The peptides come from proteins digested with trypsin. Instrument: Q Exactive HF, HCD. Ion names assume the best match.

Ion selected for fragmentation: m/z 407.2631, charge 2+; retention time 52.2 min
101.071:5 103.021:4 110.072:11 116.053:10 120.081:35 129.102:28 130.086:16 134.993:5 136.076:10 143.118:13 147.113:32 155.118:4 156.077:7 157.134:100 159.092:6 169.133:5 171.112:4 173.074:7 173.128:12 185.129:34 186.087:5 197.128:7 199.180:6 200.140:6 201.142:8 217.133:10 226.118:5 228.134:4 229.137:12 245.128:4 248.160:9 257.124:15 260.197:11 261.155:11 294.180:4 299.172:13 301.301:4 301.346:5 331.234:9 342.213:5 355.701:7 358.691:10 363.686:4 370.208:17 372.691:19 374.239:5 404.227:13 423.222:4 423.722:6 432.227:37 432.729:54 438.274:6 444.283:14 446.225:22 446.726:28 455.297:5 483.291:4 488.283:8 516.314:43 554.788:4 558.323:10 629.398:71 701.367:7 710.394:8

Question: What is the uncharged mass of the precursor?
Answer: Taking the proton mass 1.00728 off the m/z and then multiplying by 2 gives 812.512 Da.

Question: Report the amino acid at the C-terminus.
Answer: The residue is lysine (K).

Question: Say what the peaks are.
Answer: 101.071: imm Q | 129.102: y1-H2O | 130.086: y1-NH3 | 147.113: y1 | 157.134: a2 | 185.129: b2 | 257.124: int(GQA) | 260.197: y2 | 299.172: int(LGQ) | 331.234: y3 | 370.208: int(LGQA) | 455.297: a5 | 483.291: b5 | 516.314: y5 | 629.398: y6

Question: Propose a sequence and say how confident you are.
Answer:
1. ALLGQALK, secure

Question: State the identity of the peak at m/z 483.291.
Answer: You are looking at b5 at m/z 483.291, which corresponds to the first 5 residues (ALLGQ), charge 1+.

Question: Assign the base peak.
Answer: The ion at m/z 157.134 is a2, corresponding to the first 2 residues (AL), charge 1+, minus CO.

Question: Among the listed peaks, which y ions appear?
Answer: y1, y2, y3, y5 and y6.